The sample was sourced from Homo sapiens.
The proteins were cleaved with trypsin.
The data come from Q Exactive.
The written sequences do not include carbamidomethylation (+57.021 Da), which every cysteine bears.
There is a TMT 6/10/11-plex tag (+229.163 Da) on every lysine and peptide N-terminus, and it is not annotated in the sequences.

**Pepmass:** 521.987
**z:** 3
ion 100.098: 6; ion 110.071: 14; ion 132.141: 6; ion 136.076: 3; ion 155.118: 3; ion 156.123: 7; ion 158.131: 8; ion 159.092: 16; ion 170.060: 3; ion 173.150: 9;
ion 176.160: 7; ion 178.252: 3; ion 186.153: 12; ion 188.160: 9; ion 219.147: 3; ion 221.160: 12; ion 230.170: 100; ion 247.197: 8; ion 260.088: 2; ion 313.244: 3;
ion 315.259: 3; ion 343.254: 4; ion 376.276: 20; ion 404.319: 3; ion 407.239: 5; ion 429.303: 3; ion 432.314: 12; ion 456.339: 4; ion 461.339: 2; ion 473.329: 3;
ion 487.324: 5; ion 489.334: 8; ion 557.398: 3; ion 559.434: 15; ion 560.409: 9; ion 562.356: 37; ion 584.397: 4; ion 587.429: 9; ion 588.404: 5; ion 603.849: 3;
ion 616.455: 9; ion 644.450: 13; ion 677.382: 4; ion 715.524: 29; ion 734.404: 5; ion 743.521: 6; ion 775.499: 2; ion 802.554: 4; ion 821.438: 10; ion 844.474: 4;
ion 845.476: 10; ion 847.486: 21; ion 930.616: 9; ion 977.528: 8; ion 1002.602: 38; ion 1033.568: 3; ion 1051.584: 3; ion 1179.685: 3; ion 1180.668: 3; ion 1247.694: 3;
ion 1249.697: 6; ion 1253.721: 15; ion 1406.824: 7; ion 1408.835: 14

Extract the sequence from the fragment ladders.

Taking the precursor at m/z 521.987 with its charge of 3+, we get a neutral mass of 1562.939 Da.

Take water plus a proton (19.018) as the start and read the y series from the C-terminus:
y1 376.276: +357.258 = K(+229.16)
y2 562.356: +186.080 = W
y3 677.382: +115.026 = D
y4 734.404: +57.022 = G
y5 821.438: +87.034 = S
y? 977.528: +156.090 = tentatively R, or G + V, order unknown
What remains between the final y ion and the whole peptide (MH+)? 586.42 = K(+229.16) with the terminal +229.16

b series read N-terminus first; origin at a proton (1.007):
b1 587.429: +586.422 = K(+229.16) with the terminal +229.16
b2 644.450: +57.021 = G
b3 743.521: +99.071 = V
b? 1002.602: +259.081 = tentatively C(+57.02) + V, or M + Q, order unknown
From the final b ion to the whole peptide (MH+ minus water): 543.33 = tentatively K(+229.16) + W, order unknown

KGVSGDWK matches; calculated mass 1562.939 Da.

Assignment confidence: very strong
Peak identities:
| m/z | ion |
|---|---|
| 159.092 | imm W |
| 230.170 | intact tag |
| 260.088 | internal SGD |
| 376.276 | y1 |
| 559.434 | a1 |
| 562.356 | y2 |
| 587.429 | b1 |
| 616.455 | a2 |
| 644.450 | b2 |
| 677.382 | y3 |
| 715.524 | a3 |
| 734.404 | y4 |
| 743.521 | b3 |
| 821.438 | y5 |
| 977.528 | y7 |
| 1002.602 | b6 |